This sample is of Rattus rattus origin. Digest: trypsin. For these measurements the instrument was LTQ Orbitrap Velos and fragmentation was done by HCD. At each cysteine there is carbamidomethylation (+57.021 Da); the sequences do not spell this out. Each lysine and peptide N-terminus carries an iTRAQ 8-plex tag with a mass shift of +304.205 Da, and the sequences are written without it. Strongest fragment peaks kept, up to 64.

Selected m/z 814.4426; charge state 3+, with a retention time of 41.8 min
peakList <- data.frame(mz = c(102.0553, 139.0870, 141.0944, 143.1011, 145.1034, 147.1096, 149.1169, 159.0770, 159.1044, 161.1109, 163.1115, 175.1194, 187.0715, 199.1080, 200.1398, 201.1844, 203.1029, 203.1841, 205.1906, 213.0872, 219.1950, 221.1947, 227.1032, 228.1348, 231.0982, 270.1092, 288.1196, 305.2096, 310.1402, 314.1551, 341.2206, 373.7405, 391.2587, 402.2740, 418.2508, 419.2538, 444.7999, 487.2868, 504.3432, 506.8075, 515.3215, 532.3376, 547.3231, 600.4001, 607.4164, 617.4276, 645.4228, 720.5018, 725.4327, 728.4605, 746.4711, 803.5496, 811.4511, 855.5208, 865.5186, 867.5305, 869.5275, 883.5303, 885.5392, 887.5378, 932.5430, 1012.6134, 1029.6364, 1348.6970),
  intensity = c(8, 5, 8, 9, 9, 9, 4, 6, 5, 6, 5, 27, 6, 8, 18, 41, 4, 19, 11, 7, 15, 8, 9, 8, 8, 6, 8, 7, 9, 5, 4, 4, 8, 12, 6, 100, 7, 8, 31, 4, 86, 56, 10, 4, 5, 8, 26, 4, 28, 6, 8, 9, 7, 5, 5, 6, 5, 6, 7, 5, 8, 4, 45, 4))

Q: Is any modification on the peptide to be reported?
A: The answer is yes: oxidation on M13.

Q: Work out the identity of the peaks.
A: immonium E at 102.0553, internal-TG at 159.0770, y1+ at 175.1194, internal-GE at 187.0715, internal-PE-CO at 199.1080, internal-ET-CO at 203.1029, internal-DP at 213.0872, internal-PE at 227.1032, internal-ET at 231.0982, internal-TGE-H2O at 270.1092, internal-TGE at 288.1196, cleaved tag at 305.2096, a1+ at 391.2587, b1+ at 419.2538, a2+ at 504.3432, b2-NH3+ at 515.3215, b2+ at 532.3376, y6++ at 547.3231, y2+ at 607.4164, a3+ at 617.4276, b3+ at 645.4228, y3+ at 720.5018, b4-H2O+ at 728.4605, b4+ at 746.4711, y4-CH4SO+ at 803.5496, y4+ at 867.5305, b6+ at 932.5430, y6-CH4SO+ at 1029.6364, b10+ at 1348.6970

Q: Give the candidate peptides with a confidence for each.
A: {"NLLTGETEADPEM(+15.99)IKR": "firm"}

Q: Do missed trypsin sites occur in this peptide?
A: Yes, 1; the enzyme did not cut after K15.

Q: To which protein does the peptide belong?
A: CLPTM1 regulator of GABA type A receptor forward trafficking (Clptm1, A0ABK0M049, Rattus norvegicus), residues 230 to 245.